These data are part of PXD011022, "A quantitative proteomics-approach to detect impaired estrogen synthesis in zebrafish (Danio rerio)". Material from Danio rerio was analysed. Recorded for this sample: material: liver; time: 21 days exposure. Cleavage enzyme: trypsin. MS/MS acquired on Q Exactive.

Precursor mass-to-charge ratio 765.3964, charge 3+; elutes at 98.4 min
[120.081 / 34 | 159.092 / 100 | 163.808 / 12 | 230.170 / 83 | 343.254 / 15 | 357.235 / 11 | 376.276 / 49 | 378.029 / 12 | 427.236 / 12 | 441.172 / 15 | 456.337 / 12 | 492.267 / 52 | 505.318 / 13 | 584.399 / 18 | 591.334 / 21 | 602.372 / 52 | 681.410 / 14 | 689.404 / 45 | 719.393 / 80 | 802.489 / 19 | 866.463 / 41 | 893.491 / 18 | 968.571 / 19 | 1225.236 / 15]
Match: [TMT6plex]-FDVQFPDNNWLSPEK[TMT6plex]
Confidence: confident
Lower-ranked matches: none in contention
Modified residues: a TMT 6/10/11-plex tag on the N-terminus and a TMT 6/10/11-plex tag on K15; Calculated mass: 2293.1785 Da; Mass error: -4.8 ppm; Explained intensity: 79%; Cleavages seen: 9 of 14; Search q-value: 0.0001; Protein's organism: Danio rerio; Precursor neutral mass: 2293.167 Da
Matched peaks:
ion	m/z
Imm-F	120.081
Imm-W	159.092
tag ion	230.170
y1	376.276
int. PDNN	441.172
b2	492.267
y2	505.318
b3	591.334
y3	602.372
y4	689.404
b4	719.393
y5	802.489
b5	866.463